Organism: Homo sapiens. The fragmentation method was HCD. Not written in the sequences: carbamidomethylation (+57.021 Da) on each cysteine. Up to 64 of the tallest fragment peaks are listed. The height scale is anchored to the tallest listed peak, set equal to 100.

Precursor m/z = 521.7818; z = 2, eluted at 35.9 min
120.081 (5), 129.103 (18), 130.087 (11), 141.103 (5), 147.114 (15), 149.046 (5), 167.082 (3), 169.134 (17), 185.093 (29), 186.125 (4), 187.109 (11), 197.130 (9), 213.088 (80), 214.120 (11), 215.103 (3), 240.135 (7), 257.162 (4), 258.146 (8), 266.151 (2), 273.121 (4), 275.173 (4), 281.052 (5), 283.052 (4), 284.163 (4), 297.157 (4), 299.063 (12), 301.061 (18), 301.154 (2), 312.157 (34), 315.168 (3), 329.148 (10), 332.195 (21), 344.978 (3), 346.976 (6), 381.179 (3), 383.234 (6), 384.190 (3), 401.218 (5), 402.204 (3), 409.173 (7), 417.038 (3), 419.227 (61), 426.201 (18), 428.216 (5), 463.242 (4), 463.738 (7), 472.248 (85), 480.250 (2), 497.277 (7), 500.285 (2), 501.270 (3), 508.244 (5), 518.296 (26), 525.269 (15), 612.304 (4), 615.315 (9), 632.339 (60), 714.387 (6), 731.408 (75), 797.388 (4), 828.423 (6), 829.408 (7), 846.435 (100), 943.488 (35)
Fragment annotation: y8 at 846.435, y9^2 at 472.248, internal PD at 213.088, y7 at 731.408, y4 at 419.227, y6 at 632.339, y9 at 943.488, b3 at 312.157, internal PD-CO at 185.093, y5 at 518.296, y3 at 332.195, y1-H2O at 129.103, internal PDVN at 426.201, a2 at 169.134, y1 at 147.114, b5 at 525.269, internal VN at 214.120, internal VS at 187.109, y1-NH3 at 130.087, internal DVN at 329.148, b2 at 197.130, y6-NH3 at 615.315, y2-NH3 at 258.146, y8-NH3 at 829.408, y9-NH3^2 at 463.738, a5 at 497.277, y7-NH3 at 714.387, y8-H2O at 828.423, y4-H2O at 401.218, internal DVNV at 428.216, b5-NH3 at 508.244, internal PDVNVS at 612.304, y2 at 275.173, y2-H2O at 257.162, a3 at 284.163, internal VN-CO at 186.125, internal SGQ at 273.121, y9-H2O^2 at 463.242, y4-NH3 at 402.204, y3-NH3 at 315.168, internal DV at 215.103, y5-NH3 at 501.270, y5-H2O at 500.285, internal NVS at 301.154
Leading candidate: VPDVNVSGQK
Posterior probability: 99%
Not ruled out: none
PTMs: none; Source protein: Fermitin family homolog 3 (FERMT3, Q86UX7); Taxon: Homo sapiens; Precursor neutral mass: 1041.549 Da